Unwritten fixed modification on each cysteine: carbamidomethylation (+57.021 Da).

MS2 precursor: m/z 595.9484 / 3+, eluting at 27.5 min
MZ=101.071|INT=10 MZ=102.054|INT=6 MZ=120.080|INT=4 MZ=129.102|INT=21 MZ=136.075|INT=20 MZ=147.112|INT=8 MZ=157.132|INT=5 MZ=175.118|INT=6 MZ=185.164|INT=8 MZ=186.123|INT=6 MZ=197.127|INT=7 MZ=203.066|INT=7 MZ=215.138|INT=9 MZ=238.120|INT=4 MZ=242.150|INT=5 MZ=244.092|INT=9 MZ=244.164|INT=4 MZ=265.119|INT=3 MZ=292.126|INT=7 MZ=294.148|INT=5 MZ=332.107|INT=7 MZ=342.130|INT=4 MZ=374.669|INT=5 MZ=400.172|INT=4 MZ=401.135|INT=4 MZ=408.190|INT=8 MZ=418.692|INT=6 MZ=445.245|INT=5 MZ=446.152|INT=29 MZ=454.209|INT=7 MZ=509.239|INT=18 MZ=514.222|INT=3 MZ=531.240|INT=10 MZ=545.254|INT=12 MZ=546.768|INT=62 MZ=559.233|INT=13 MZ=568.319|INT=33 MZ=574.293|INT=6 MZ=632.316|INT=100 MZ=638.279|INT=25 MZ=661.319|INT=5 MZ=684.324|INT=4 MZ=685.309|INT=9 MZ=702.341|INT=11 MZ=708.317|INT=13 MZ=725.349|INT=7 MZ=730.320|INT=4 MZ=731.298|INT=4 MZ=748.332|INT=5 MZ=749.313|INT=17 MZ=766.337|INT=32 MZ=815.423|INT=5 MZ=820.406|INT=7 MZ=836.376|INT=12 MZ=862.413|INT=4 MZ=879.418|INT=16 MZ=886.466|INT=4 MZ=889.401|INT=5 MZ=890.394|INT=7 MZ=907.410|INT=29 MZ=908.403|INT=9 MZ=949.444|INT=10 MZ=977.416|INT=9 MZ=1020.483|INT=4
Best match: GKETEYQALQETNM(ox)K
Match probability: 0.99
Formula: C74H120N20O29S | Protein match: Thyroid receptor-interacting protein 11 (TRIP11, Q15643) | Location: 1474-1488 | Precursor neutral mass: 1784.823 Da | Order not fixed by the main ion series: G1-K2, E3-E5
Annotated peaks: 101.071: imm. Q, 102.054: imm. E, 129.102: y1-H2O, 136.075: imm. Y, 147.112: y1, 186.123: b2, 294.148: y2, 374.669: y6-H2O²⁺, 408.190: y3, 418.692: b7²⁺, 454.209: b8²⁺, 509.239: y4, 545.254: b5, 638.279: y5, 702.341: y6-CH4SO, 708.317: b6, 748.332: y6-H2O, 749.313: y6-NH3, 766.337: y6, 815.423: y7-CH4SO, 836.376: b7, 879.418: y7, 886.466: y8-CH4SO, 889.401: b8-H2O, 890.394: b8-NH3, 907.410: b8

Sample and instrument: Sample species: Homo sapiens. Digestion of the proteins employed trypsin. Method used for fragmentation: HCD.